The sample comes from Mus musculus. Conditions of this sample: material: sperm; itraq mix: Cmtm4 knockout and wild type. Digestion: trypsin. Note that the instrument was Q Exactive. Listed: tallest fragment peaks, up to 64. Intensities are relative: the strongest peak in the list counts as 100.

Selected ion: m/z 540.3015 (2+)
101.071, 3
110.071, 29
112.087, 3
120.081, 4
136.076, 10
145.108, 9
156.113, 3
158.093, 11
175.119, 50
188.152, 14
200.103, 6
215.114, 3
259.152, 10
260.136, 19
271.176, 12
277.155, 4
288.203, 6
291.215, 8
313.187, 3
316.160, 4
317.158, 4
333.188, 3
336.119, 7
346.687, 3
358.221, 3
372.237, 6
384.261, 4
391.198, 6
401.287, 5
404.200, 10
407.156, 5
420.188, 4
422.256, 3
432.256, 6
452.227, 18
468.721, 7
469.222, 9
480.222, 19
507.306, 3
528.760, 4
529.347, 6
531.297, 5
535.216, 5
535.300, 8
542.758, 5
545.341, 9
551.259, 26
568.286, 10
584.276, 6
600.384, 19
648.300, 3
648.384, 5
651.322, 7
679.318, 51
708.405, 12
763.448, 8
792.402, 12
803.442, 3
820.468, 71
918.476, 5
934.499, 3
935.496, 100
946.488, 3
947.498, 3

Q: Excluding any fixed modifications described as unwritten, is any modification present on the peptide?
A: The answer is yes: an iTRAQ 4-plex tag on the N-terminus.

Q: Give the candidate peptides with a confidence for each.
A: [iTRAQ4plex]-DGYAQILR
Conf.: almost certain

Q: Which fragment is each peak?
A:
imm(Q): 101.071
imm(R-NH3): 112.087
imm(Y): 136.076
whole tag: 145.108
y1-NH3: 158.093
y1: 175.119
AQ internal: 200.103
b1: 260.136
y2-NH3: 271.176
y2: 288.203
AQI internal: 313.187
b2: 317.158
y3-NH3: 384.261
y3: 401.287
GYAQ internal: 420.188
a3: 452.227
b3: 480.222
y4: 529.347
prec-H2O(2+): 531.297
b4: 551.259
y5: 600.384
a5: 651.322
b5: 679.318
y6: 763.448
b6: 792.402
y7-NH3: 803.442
y7: 820.468

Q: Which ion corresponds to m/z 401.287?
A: m/z 401.287 is y3: the last 3 residues (ILR), charge 1+.

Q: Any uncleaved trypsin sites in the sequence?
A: There are none.

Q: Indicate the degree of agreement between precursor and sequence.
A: The deviation from the calculated m/z of 540.3019 is -0.8 ppm.